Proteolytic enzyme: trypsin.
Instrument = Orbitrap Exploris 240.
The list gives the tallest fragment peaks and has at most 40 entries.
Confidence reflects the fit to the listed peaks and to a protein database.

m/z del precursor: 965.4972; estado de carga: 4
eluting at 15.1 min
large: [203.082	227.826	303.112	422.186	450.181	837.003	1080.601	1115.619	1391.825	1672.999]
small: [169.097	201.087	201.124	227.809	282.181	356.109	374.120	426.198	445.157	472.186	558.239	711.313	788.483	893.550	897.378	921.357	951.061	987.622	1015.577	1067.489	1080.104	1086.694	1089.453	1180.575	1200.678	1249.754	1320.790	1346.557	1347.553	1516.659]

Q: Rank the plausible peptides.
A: GMNFPGGEMPAAADLGIAEEDIPAIAAYVAKELSAIKK (prob. 0.99)

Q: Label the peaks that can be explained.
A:
837.003  y(16) 2+
1672.999  y(16)
1115.619  y(21) 2+
1080.601  y(20) 2+ 13C
303.112  b(3)
1391.825  y(13)
450.181  b(4)
422.186  a(4)
1015.577  y(19) 2+
1080.104  y(20) 2+
1347.553  b(14) 13C
951.061  y(18) 2+
1320.790  y(12)
445.157  internal AEED
921.357  b(9)
1346.557  b(14)
1516.659  b(16)
1249.754  y(11)
893.550  y(17) 2+
1200.678  y(23) 2+
1086.694  y(10)
201.087  internal AE
472.186  internal PGGEM
426.198  internal PAAAD
169.097  internal PA
1089.453  b(11)
788.483  y(7)
282.181  internal IPA
201.124  internal LS
356.109  internal EED-H2O
374.120  internal EED
987.622  y(9)

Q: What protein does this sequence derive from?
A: Cytochrome c oxidase subunit III (F2N15_03825, A0A6C7UJJ1), residues 166 to 203 (not unique: other genes encoding it, 1).